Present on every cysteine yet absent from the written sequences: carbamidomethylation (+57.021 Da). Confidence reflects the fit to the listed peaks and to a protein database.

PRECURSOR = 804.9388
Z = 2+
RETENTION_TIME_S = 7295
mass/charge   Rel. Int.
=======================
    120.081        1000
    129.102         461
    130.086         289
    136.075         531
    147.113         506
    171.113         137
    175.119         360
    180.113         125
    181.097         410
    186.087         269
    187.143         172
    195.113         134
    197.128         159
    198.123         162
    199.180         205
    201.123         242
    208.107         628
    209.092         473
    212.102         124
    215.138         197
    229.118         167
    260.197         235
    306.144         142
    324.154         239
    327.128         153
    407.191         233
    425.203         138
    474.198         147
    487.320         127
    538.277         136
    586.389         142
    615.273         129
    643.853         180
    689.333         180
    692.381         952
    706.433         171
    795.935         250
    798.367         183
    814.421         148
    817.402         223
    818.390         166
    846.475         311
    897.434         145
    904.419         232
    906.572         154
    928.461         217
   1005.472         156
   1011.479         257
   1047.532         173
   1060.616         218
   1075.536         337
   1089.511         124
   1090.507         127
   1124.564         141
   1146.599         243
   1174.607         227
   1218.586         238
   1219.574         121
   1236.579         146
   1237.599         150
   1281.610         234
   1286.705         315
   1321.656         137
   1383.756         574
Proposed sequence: QPPPETIMEVNLLK
Assignment confidence: 99%
Alternative assignments: none found
PTMs: none; Elemental formula: C72H121N17O22S; Calculated mass: 1607.8593 Da; Bonds covered: 9 of 13; Protein: Disks large homolog 3 (Dlg3, P70175); Position in protein: 236-249
Fragment ions:
- y1, 147.113
- y2, 260.197
- y4, 487.320
- y5, 586.389
- y7, 846.475
- y9, 1060.616
- y11, 1286.705
- y11^2, 643.853
- y12, 1383.756
- y12^2, 692.381
- b11, 1236.579
- y1-18, 129.102
- y1-17, 130.086
- b2-18, 208.107
- b2-17, 209.092
- b3-17, 306.144
- b9-18, 1005.472
- b11-18, 1218.586
- b11-17, 1219.574
- a2, 198.123
- precursor-18^2, 795.935
- internal PPE, 324.154
- internal PPET, 425.203

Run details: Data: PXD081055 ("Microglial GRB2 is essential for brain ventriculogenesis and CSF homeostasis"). Material from Mus musculus was analysed. Sample details: material: whole brain; genotype: wild type (Grb2 fl/fl control). The enzyme used for digestion was trypsin. Fragment spectra were generated by HCD and measured on Q Exactive Plus.